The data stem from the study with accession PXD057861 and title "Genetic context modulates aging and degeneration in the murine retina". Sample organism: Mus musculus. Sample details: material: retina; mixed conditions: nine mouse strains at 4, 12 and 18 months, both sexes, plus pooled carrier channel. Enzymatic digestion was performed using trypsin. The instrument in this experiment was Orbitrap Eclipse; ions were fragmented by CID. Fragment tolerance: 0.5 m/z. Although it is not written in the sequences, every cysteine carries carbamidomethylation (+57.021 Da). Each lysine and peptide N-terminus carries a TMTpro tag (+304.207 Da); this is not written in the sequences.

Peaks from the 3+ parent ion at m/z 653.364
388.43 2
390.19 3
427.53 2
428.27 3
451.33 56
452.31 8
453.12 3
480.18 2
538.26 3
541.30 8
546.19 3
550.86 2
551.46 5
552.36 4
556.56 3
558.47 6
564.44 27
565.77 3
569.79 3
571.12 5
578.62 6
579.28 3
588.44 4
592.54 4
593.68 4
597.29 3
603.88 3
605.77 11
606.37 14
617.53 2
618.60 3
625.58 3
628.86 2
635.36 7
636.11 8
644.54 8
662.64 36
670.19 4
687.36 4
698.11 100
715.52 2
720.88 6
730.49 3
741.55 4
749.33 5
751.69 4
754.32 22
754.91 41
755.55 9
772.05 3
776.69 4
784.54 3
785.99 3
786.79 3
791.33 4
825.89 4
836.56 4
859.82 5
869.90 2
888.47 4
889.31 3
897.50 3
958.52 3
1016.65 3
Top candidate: CWMDALELALK (high)
Mods: only the fixed ones; Elemental formula: C76[13C]14H146N16[15N]4O23S2; Monoisotopic mass: 1957.0662 Da; Share of listed intensity explained: 52%; Cleavages seen: 5 of 10; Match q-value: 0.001; Source protein: Oxysterol-binding protein-related protein 8 (Osbpl8, B9EJ86); Observed mass: 1957.070 Da
Fragment assignments:
451.33 → y1
564.44 → y2
635.36 → y3
897.50 → b4
605.77 → b7++
662.64 → b8++
698.11 → b9++
754.32 → a3 or b10++
452.31 → y1 M+1